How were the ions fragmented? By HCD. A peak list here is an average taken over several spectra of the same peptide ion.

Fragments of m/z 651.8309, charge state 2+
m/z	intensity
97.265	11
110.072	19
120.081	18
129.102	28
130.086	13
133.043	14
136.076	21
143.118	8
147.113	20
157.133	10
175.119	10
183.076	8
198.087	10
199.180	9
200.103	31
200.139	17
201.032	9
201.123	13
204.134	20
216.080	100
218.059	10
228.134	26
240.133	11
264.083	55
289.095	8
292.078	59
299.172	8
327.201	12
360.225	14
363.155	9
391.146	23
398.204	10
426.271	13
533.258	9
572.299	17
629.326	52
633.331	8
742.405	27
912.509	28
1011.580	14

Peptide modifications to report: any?
Yes (carbamidomethylation on C1).

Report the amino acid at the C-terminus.
Lysine, i.e. K.

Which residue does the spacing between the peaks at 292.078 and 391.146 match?
Peak-to-peak difference 99.068; matches valine (V), residue mass 99.068.

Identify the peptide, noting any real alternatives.
C[+57.0215]MVGLIGPDGVGK
Confidence: very strong

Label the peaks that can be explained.
129.102 y1-18; 130.086 y1-17; 133.043 a1; 147.113 y1; 204.134 y2; 264.083 a2; 292.078 b2; 360.225 y4; 363.155 a3; 391.146 b3; 572.299 y6; 629.326 y7; 742.405 y8; 912.509 y10; 1011.580 y11

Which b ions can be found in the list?
b2 and b3.

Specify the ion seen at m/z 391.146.
m/z 391.146: b3, the first 3 residues (CMV), charge 1+.